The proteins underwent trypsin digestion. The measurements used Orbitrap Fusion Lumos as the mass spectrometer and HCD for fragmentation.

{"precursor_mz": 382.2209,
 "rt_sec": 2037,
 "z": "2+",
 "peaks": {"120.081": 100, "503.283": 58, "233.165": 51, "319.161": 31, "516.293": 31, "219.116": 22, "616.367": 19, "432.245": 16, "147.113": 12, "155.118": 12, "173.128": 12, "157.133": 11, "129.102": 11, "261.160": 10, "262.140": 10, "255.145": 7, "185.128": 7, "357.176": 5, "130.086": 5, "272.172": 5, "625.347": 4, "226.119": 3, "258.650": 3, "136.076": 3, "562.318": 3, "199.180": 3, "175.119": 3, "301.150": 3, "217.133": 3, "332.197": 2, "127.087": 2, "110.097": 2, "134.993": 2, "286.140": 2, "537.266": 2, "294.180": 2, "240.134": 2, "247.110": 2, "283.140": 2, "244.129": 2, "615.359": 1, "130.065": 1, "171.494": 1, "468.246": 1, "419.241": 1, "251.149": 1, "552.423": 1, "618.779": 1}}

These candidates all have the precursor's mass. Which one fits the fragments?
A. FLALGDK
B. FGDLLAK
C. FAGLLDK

(A)

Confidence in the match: 99%
Peak assignments: 120.081: imm F, 129.102: y_1-H2O, 130.086: y_1-NH3, 147.113: y_1, 157.133: internal LA-CO, 185.128: internal LA, 233.165: a_2, 244.129: y_2-H2O, 261.160: b_2, 262.140: y_2, 286.140: internal LGD, 301.150: y_3-H2O, 319.161: y_3, 332.197: b_3, 357.176: internal ALGD, 432.245: y_4, 503.283: y_5, 616.367: y_6